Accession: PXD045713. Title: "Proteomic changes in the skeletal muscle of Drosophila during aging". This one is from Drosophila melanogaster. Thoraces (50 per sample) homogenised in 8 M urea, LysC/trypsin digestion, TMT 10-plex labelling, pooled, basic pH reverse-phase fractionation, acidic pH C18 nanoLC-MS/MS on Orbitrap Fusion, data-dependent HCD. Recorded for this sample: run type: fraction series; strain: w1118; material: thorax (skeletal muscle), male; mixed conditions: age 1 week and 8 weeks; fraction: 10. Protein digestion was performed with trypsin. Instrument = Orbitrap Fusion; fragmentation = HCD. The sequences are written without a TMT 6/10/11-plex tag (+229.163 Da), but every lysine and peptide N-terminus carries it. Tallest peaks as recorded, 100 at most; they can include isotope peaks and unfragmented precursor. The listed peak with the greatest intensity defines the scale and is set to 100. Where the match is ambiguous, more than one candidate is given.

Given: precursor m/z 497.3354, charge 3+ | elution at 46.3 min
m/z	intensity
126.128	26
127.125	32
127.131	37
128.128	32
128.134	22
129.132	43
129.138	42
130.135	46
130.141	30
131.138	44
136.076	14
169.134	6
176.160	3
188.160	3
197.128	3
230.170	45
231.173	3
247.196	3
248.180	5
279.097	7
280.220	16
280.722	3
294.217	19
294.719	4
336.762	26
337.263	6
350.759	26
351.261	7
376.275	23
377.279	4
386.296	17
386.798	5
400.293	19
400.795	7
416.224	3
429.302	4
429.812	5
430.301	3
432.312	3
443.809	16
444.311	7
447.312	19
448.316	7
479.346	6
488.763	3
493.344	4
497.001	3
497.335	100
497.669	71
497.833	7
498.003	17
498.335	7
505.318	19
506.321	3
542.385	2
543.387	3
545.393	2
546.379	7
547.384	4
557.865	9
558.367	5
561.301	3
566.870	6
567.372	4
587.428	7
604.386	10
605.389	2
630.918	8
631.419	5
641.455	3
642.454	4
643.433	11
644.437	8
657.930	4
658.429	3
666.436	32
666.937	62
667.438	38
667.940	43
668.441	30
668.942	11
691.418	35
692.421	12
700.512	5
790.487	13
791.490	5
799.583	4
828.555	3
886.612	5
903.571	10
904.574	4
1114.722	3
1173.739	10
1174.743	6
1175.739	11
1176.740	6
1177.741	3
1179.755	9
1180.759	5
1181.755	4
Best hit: KLVSVEK (prob. 0.99)
PTMs: only the fixed ones
Formula: C60[13C]12H127N12[15N]3O17
Mass error: -0.3 ppm
Backbone bonds with an ion: 6 of 6
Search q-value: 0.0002
Protein: Heat shock protein 75 kDa, mitochondrial (Trap1, A1Z6L9)
Organism: Drosophila melanogaster
Identified fragments: 376.275 y1 +K, 505.318 y2 +E, 604.386 y3 +V, 691.418 y4 +S, 790.487 y5 +V, 903.571 y6 +L, 587.428 b1 +K, 294.217 b1(2+), 700.512 b2 +L, 350.759 b2(2+), 799.583 b3 +V, 400.293 b3(2+), 886.612 b4 +S, 443.809 b4(2+), 493.344 b5(2+) +V, 1114.722 b6 +E, 557.865 b6(2+), 497.335 precursor(3+), 230.170 tag ion, 126.128 tag reporter, 127.125 tag reporter, 127.131 tag reporter, 128.128 tag reporter, 128.134 tag reporter, 129.132 tag reporter, 129.138 tag reporter, 130.135 tag reporter, 130.141 tag reporter, 131.138 tag reporter, 231.173 tag ion+i, 294.719 b1(2+)+i, 351.261 b2(2+)+i, 377.279 y1+i, 400.795 b3(2+)+i, 444.311 b4(2+)+i, 497.669 precursor(3+)+i, 498.003 precursor(3+)+2i, 498.335 precursor(3+)+3i, 506.321 y2+i, 558.367 b6(2+)+i, 605.389 y3+i, 692.421 y4+i, 791.490 y5+i, 904.574 y6+i